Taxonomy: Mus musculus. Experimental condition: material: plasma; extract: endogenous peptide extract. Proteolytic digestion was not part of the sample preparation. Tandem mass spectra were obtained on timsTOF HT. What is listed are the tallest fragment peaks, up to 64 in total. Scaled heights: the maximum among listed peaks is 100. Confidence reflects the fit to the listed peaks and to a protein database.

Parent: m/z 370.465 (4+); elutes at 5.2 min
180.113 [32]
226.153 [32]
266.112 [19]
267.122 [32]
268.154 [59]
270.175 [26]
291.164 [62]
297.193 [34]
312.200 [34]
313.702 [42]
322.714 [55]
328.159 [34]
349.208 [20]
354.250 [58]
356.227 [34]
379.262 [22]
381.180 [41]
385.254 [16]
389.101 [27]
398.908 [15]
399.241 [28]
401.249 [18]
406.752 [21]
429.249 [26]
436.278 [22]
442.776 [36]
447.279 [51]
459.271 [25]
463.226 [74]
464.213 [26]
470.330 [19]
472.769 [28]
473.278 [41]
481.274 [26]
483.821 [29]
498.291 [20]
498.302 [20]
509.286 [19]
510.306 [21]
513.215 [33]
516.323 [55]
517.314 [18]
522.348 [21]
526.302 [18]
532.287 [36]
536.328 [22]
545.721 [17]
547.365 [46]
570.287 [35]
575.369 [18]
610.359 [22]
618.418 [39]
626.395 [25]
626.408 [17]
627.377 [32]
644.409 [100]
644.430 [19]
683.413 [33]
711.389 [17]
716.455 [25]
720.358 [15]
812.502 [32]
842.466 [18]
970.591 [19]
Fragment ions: y3+ at 291.164, y5+ at 547.365, y6+ at 644.409, y6++ at 322.714, y8+ at 812.502, y8++ at 406.752, b4+ at 381.180, y4-H2O+ at 401.249, y6-H2O+ at 626.395, y6-NH3+ at 627.377, y6-H2O++ at 313.702, int PAK at 297.193, int PKK at 354.250, int PKKGS at 498.302
Best candidate: PDPAKSAPAPKKGSK (good)
Elemental formula: C65H111N19O20; Neutral mass: 1477.831 Da; Order taken from the database: P1-A4, K5-A7, P8-A9, G13-K15